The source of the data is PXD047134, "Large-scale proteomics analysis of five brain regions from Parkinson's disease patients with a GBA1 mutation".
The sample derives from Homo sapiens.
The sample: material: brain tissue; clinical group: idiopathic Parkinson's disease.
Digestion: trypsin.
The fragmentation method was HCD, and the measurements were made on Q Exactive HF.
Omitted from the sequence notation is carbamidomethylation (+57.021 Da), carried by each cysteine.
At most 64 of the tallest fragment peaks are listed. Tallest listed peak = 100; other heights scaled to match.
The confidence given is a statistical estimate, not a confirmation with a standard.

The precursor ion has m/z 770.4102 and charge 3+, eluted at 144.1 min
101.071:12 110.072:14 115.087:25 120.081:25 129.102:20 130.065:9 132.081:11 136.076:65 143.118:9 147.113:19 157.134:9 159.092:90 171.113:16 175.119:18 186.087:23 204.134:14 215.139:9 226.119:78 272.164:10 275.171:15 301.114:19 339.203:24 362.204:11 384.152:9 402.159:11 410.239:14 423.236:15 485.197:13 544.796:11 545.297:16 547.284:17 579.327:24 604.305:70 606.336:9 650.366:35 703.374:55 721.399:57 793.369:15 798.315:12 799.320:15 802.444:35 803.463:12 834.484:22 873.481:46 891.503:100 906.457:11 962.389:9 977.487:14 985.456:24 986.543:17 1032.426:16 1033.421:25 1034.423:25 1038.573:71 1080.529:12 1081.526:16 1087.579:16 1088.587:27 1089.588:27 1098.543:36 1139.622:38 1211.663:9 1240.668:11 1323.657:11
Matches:
1. SAIGQNADLDLPQIAVVGGQSAGK	99%
PTMs: none
Theoretical neutral mass: 2308.2023 Da
From protein: Dynamin-1 (DNM1, Q05193)
Neutral mass: 2308.209 Da
Termini: one end was not made by the enzyme
Residues whose order the peaks leave open: S1-I3, G4-D10, P12-Q13, G19-Q20
Ion assignments:
147.113 y1
204.134 y2
275.171 y3
362.204 y4
547.284 y6
604.305 y7
703.374 y8
802.444 y9
873.481 y10
1211.663 y13
606.336 y13^2+
272.164 b3
985.456 b10
1098.543 b11
1323.657 b13
129.102 y1-H2O
1080.529 b11-H2O
1081.526 b11-NH3
301.114 int. NAD
339.203 int. LPQ
410.239 int. PQIA
101.071 imm Q